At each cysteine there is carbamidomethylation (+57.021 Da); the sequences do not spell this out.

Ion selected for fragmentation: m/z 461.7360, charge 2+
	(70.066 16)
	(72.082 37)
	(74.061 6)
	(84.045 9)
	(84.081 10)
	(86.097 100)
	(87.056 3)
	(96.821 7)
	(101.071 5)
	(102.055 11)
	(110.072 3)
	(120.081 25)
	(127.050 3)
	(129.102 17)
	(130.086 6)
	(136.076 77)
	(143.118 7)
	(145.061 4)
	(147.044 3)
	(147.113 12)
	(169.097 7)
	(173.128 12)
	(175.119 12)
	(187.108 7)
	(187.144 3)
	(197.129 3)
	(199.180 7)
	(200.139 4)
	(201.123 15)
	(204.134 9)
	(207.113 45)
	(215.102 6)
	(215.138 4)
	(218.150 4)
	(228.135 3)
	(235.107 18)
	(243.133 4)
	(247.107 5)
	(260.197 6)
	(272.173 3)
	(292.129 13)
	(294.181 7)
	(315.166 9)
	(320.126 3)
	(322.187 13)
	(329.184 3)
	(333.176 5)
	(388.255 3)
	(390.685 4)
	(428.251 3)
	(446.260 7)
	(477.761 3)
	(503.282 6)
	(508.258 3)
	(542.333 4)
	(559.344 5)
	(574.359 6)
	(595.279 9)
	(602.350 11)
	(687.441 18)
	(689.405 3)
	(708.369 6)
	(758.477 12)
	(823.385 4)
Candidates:
#1 VDLSADFR | fairly confident, 85%
Chemical formula: C40H63N11O14 | Calculated monoisotopic mass: 921.4556 Da | Precursor mass error: +2.0 ppm | Matched intensity: 32% | Peptide ends: one end was not made by the enzyme | Stretches of unproven order: A5-D6
Labelled peaks:
	(70.066 16) = n/a
	(72.082 37) = imm(V)
	(74.061 6) = n/a
	(84.045 9) = n/a
	(84.081 10) = n/a
	(86.097 100) = imm(L/I)
	(87.056 3) = n/a
	(96.821 7) = n/a
	(101.071 5) = n/a
	(102.055 11) = n/a
	(110.072 3) = n/a
	(120.081 25) = imm(F)
	(127.050 3) = n/a
	(129.102 17) = n/a
	(130.086 6) = n/a
	(136.076 77) = n/a
	(143.118 7) = n/a
	(145.061 4) = n/a
	(147.044 3) = n/a
	(147.113 12) = n/a
	(169.097 7) = n/a
	(173.128 12) = n/a
	(175.119 12) = y1
	(187.108 7) = a2
	(187.144 3) = n/a
	(197.129 3) = n/a
	(199.180 7) = n/a
	(200.139 4) = n/a
	(201.123 15) = n/a
	(204.134 9) = n/a
	(207.113 45) = n/a
	(215.102 6) = b2
	(215.138 4) = n/a
	(218.150 4) = n/a
	(228.135 3) = n/a
	(235.107 18) = n/a
	(243.133 4) = n/a
	(247.107 5) = n/a
	(260.197 6) = n/a
	(272.173 3) = n/a
	(292.129 13) = n/a
	(294.181 7) = n/a
	(315.166 9) = n/a
	(320.126 3) = n/a
	(322.187 13) = y2
	(329.184 3) = n/a
	(333.176 5) = n/a
	(388.255 3) = n/a
	(390.685 4) = n/a
	(428.251 3) = n/a
	(446.260 7) = n/a
	(477.761 3) = n/a
	(503.282 6) = n/a
	(508.258 3) = y4
	(542.333 4) = n/a
	(559.344 5) = n/a
	(574.359 6) = n/a
	(595.279 9) = y5
	(602.350 11) = n/a
	(687.441 18) = n/a
	(689.405 3) = n/a
	(708.369 6) = y6
	(758.477 12) = n/a
	(823.385 4) = y7

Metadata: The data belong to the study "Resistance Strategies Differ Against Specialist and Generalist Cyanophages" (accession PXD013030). Sample conditions: organism: Synechococcus; treatment: uninfected. Enzymatic digestion was performed using trypsin. Fragmentation by HCD; spectra measured on Q Exactive.